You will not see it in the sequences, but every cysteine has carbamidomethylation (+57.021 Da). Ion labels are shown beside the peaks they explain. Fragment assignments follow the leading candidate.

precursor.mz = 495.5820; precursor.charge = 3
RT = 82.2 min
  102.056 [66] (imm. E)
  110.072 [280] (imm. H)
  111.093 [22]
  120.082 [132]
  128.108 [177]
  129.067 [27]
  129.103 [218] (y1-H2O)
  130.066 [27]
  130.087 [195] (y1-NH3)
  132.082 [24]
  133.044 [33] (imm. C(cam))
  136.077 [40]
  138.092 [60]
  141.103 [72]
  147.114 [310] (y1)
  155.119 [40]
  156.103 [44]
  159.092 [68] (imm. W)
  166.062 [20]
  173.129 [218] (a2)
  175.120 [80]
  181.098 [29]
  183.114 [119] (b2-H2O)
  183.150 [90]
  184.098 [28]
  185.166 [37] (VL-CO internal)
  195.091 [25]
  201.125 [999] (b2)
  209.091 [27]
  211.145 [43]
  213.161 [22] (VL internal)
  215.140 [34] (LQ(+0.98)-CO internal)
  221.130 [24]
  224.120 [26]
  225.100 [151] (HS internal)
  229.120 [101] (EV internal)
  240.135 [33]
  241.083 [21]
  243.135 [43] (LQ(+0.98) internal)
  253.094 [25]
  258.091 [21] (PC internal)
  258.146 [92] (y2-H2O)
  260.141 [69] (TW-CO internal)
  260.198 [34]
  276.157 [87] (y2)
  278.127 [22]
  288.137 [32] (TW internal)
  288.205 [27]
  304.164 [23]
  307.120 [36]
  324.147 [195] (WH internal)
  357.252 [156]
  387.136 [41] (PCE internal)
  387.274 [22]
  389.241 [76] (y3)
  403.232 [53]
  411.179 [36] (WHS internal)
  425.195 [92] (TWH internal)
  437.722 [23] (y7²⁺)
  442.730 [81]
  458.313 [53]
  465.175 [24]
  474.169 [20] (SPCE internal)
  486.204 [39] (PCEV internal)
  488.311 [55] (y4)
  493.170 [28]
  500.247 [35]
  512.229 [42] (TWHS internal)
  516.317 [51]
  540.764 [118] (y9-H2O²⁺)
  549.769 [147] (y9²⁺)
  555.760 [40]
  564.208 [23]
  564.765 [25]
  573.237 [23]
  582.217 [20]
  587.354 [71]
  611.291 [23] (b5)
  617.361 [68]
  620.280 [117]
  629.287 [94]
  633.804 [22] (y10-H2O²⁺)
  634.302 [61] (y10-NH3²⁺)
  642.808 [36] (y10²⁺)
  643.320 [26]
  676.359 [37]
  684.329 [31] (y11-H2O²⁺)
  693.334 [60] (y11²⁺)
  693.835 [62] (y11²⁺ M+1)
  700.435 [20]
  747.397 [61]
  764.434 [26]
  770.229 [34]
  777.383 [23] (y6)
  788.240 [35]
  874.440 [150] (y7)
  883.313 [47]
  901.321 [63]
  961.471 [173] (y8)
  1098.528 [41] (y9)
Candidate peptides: {"VTWHSPCEVLQ(+0.98)K": 0.99}
Mods: deamidation on Q11; Theoretical neutral mass: 1483.7130 Da; Protein: Malonyl-CoA decarboxylase, mitochondrial (MLYCD, O95822); Observed mass: 1483.724 Da; Order not fixed by the main ion series: C7-E8

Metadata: Organism(s): Homo sapiens. Sample conditions: method: Q Exactive, LC-MS/MS. For digestion, trypsin was used. The fragmentation method was HCD.